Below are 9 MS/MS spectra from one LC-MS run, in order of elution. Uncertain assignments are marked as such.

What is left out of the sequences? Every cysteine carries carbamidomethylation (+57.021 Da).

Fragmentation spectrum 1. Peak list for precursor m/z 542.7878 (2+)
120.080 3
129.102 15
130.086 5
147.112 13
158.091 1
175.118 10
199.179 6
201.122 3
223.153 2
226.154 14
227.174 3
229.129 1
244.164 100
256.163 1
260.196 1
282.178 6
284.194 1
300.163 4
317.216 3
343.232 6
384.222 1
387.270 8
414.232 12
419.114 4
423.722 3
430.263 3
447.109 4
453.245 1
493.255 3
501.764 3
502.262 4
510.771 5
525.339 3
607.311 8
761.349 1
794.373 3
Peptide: KSGRAEPDPK - less likely; else PSAKQAEPTR - less likely
More than one peptide fits the precursor and some of the fragments.
Explained peaks, taking the likeliest candidate: y2 244.164, y1-H2O 129.102, y2-H2O 226.154, y1 147.112, y1-NH3 130.086

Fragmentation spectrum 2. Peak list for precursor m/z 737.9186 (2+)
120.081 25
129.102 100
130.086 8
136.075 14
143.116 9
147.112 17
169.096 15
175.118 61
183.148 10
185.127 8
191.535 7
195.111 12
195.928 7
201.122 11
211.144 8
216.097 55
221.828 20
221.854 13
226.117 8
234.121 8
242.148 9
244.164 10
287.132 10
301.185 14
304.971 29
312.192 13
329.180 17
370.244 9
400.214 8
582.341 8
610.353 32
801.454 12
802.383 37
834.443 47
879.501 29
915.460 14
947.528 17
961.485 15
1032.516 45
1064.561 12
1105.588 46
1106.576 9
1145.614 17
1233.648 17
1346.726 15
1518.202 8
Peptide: KLQSAIGFNIVER - almost certain
Modifications: none
Chemical formula: C66H111N19O19
Theoretical neutral mass: 1473.8304 Da
Mass error: -5.2 ppm
Intensity explained: 31%
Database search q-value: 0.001
Species: Mus musculus
Explained peaks: y1 175.118, y7 834.443, y10 1105.588, imm F 120.081, y11 1233.648, int LQS 329.180, y8 947.528, y12 1346.726, b6-H2O(2+) 312.192, y2-NH3 287.132, int AIG 242.148, b3 370.244

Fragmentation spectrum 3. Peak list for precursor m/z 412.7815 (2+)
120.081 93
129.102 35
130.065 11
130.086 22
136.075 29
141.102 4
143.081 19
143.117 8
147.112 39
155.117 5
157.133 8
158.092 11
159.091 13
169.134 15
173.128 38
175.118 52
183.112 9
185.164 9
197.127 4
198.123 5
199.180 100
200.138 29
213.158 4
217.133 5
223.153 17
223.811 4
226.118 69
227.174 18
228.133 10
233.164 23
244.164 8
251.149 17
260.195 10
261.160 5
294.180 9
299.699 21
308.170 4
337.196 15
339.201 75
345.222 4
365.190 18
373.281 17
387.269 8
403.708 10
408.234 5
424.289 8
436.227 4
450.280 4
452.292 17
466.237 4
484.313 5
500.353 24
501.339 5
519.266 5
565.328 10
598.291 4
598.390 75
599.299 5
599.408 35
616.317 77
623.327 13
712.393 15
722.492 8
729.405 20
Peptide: LLPQLLK - more likely than not; else ILPQLLK - less likely
The sequence fits with Ile and with Leu.
Explained peaks, taking the likeliest candidate: a2 199.180, y5 598.390, int LPQ 339.201, y1 147.112, y1-H2O 129.102, y1-NH3 130.086, y5(2+) 299.699, b2 227.174, y3 373.281, y2 260.195, y4-NH3 484.313, y4 501.339

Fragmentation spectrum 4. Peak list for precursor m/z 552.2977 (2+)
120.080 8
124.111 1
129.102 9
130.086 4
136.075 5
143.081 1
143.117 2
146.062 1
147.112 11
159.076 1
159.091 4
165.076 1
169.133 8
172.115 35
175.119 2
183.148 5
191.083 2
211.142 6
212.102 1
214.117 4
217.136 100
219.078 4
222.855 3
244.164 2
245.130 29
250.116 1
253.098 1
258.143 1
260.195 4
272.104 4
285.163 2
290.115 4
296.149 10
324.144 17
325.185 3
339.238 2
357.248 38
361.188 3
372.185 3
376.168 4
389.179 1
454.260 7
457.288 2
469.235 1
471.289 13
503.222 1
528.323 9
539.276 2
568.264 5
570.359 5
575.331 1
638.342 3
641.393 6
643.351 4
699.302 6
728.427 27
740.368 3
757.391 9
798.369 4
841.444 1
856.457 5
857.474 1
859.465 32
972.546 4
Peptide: MLMSAVNPLK - almost certain
Modifications: none
Chemical formula: C48H86N12O13S2
Theoretical neutral mass: 1102.5879 Da
Mass error: -6.4 ppm
Intensity explained: 67%
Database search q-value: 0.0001
Species: Mus musculus
Explained peaks: a2 217.136, y3 357.248, y8 859.465, b2 245.130, y7 728.427, y4 471.289, y1 147.112, y1-H2O 129.102, y4-NH3 454.260, int PL 211.142, y6 641.393, int PL-CO 183.148, y5 570.359, y1-NH3 130.086, y9 972.546, b3 376.168, y2 260.195, int MSA-H2O 272.104, int VN 214.117, int MSA 290.115, int MS 219.078, int NPL 325.185, int SAVN 372.185, int MS-CO 191.083, y3-H2O 339.238, int MSAV 389.179, int NP 212.102, int SA 159.076, int SAV 258.143
Another precursor seems to contribute: HWPFMVVNDAGRPK (3+, m/z 551.94): y2 244.164, b2 324.144, y4 457.288, y5 528.323, b4 568.264, y6 643.351, b5 699.302, y7 757.391, b6 798.369, y8 856.457

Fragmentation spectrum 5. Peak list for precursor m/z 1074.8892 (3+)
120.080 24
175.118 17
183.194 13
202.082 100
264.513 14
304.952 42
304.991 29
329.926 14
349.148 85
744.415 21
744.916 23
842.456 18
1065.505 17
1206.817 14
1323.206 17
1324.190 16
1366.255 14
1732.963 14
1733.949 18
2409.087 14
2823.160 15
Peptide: none found

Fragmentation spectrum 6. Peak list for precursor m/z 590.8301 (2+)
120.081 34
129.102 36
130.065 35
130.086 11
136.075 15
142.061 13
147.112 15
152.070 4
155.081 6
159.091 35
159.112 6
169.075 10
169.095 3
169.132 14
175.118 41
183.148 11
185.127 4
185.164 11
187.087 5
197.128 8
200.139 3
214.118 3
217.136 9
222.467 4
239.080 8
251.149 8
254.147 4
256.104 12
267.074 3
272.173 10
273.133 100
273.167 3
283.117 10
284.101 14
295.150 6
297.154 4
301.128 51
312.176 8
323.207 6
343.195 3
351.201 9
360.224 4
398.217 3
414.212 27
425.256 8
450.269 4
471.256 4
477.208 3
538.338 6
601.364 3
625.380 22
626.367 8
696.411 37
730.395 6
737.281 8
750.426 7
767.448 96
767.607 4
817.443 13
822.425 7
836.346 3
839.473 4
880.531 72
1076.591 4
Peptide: NWLAASLLHR - almost certain
Modifications: none
Chemical formula: C54H85N17O13
Theoretical neutral mass: 1179.6513 Da
Mass error: -4.8 ppm
Intensity explained: 59%
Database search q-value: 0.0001
Species: Mus musculus
Explained peaks: a2 273.133, y7 767.448, y8 880.531, b2 301.128, y1 175.118, y6 696.411, imm W 159.091, b3 414.212, y5 625.380, b2-NH3 284.101, b2-H2O 283.117, int LH 251.149, y3 425.256, y2 312.176, y7-NH3 750.426, y2-NH3 295.150, y4 538.338, int LA 185.127, int LAAS 343.195

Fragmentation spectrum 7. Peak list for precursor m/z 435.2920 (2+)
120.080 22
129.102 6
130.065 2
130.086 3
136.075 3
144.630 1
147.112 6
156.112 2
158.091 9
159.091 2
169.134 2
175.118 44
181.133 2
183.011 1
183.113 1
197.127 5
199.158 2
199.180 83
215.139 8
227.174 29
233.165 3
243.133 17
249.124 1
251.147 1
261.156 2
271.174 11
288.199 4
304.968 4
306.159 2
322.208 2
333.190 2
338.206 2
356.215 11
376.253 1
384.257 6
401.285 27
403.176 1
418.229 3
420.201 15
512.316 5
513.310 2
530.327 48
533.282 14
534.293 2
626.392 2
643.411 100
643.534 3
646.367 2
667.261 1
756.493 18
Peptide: LLIELLR - more likely than not; else LLIELIR - less likely
The sequence fits with Ile and with Leu.
Explained peaks, taking the likeliest candidate: y5 643.411, a2 199.180, y4 530.327, y1 175.118, b2 227.174, y3 401.285, y6 756.493, int IE 243.133, int LIE 356.215, y2-NH3 271.174, y1-NH3 158.091, int IE-CO 215.139, y3-NH3 384.257, y4-H2O 512.316, y2 288.199, y5(2+) 322.208, int LIE-H2O 338.206

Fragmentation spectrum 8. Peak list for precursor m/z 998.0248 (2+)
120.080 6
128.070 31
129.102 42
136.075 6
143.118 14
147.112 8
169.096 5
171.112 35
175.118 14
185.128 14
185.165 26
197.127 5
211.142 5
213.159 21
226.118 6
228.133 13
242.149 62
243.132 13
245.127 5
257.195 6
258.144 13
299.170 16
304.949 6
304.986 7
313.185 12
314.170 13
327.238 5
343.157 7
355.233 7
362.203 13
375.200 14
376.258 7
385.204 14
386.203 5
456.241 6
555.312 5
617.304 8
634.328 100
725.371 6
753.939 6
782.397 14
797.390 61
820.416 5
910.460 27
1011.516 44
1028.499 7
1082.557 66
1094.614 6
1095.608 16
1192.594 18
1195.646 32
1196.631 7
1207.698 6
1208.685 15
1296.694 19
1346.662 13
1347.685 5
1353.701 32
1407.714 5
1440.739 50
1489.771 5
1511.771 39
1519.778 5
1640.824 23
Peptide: VAALEASGTLATLYPGAFSR - almost certain
Modifications: none
Chemical formula: C90H143N23O28
Theoretical neutral mass: 1994.0473 Da
Mass error: -6.1 ppm
Intensity explained: 63%
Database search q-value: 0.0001
Species: Mus musculus
Explained peaks: y6 634.328, y10 1082.557, b3 242.149, y7 797.390, y14 1440.739, y9 1011.516, y15 1511.771, b2 171.112, y11 1195.646, y13 1353.701, y16 1640.824, y12 1296.694, int AL 185.128, a2 143.118, y1 175.118, b9-H2O 782.397, int AALE 385.204, int ALE 314.170, int LE 243.132, y6-NH3 617.304, b4 355.233, imm F 120.080, imm Y 136.075, int PGA 226.118, y2-NH3 245.127, a4 327.238, b6 555.312

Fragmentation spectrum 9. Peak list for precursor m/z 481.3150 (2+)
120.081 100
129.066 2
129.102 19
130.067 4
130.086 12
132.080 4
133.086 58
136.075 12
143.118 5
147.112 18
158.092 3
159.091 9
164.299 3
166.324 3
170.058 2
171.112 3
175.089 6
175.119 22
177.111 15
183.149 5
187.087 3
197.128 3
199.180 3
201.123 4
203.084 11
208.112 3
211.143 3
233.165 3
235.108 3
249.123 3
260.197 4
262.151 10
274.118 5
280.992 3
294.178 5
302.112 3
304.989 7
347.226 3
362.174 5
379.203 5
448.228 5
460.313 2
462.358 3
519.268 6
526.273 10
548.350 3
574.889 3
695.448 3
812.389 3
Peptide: unknown

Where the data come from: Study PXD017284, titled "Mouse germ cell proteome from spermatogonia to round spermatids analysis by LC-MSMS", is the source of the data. The sample is from Mus musculus. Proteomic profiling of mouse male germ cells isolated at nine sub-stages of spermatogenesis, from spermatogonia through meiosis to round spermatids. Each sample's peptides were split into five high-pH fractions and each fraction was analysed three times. Experimental condition: material: male germ cells; fraction: fraction 5. Cleavage enzyme: trypsin. How were the spectra acquired? On Q Exactive HF, using HCD.